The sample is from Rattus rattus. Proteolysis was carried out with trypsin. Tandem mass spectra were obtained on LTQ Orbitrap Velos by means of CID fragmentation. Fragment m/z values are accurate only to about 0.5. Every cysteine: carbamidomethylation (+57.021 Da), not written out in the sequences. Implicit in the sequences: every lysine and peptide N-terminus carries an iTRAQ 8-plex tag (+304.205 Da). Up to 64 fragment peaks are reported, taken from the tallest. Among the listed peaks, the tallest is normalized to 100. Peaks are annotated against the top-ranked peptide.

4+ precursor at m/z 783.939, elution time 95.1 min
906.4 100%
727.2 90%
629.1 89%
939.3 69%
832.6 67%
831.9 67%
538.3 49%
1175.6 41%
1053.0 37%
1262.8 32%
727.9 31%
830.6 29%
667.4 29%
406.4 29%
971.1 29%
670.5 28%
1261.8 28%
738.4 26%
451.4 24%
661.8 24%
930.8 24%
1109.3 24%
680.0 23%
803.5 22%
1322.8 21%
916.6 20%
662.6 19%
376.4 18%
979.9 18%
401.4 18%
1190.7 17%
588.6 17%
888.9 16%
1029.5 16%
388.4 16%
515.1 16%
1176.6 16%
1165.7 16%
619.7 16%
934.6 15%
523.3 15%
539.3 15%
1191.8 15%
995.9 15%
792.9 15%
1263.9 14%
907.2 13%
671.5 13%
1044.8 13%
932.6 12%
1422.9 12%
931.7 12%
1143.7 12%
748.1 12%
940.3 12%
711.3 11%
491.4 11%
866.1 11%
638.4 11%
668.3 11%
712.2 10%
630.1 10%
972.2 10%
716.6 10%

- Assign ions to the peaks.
  406.4 = b(1) | 451.4 = y(1) | 538.3 = y(2) | 539.3 = y(2) isotope | 588.6 = y(7)++ | 629.1 = b(9)++ | 667.4 = y(3) | 668.3 = y(3) isotope | 727.2 = b(11)-H2O++ | 792.9 = b(12)++ | 803.5 = b(5) | 830.6 = y(4) | 831.9 = y(11)++ | 888.9 = y(12)++ | 906.4 = b(14)++ | 916.6 = b(6) | 939.3 = y(13)++ | 979.9 = b(15)++ | 995.9 = y(14)++ | 1029.5 = b(7) | 1053.0 = y(15)++ | 1109.3 = y(16)++ | 1143.7 = b(8) | 1165.7 = y(17)++ | 1175.6 = y(7) | 1176.6 = y(7) isotope | 1322.8 = y(8)

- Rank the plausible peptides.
  TPGDQILNLTILQVFPFTYESK
Posterior probability: 99%
Alternative assignments: none

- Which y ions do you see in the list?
  y1, y2, y3, y4, y7, y8, y11, y12, y13, y14, y15, y16 and y17.

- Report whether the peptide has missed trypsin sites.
  None.